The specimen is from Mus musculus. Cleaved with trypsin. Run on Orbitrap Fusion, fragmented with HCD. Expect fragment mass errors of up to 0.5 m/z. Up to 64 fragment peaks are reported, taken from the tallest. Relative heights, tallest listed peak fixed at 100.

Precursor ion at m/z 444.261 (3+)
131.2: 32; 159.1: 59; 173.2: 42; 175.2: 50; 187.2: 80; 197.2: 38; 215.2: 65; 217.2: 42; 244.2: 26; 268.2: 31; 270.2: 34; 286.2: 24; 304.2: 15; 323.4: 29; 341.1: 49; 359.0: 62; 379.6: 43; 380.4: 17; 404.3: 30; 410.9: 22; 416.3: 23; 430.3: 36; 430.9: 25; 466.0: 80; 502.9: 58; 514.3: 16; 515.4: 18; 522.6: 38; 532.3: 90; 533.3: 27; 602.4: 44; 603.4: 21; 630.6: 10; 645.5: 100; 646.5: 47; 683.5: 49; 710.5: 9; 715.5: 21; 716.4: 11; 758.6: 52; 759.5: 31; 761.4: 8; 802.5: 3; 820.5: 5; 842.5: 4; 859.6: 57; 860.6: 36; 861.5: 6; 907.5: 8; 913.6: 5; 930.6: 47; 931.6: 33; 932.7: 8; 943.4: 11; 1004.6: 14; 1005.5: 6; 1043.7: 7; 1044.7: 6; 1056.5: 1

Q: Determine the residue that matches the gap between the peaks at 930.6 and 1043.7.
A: The gap comes to 113.1. The residue that fits is leucine or isoleucine (L/I), residue mass 113.1.

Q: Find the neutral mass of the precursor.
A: Taking the proton mass 1.00728 off the m/z and then multiplying by 3 gives 1329.761 Da.

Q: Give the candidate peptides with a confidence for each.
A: ASELATLIQTKR (almost certain)

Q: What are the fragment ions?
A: 175.2 y1, 404.3 y3, 532.3 y4, 645.5 y5, 323.4 y5^2, 758.6 y6, 379.6 y6^2, 859.6 y7, 430.3 y7^2, 930.6 y8, 466.0 y8^2, 1043.7 y9, 522.6 y9^2, 630.6 y11^2, 159.1 b2, 286.2 y2-NH3, 514.3 y4-H2O, 842.5 y7-NH3, 913.6 y8-NH3, 270.2 b3-H2O, 131.2 a2, 533.3 y4 isotope, 646.5 y5 isotope, 759.5 y6 isotope, 860.6 y7 isotope, 931.6 y8 isotope, 1044.7 y9 isotope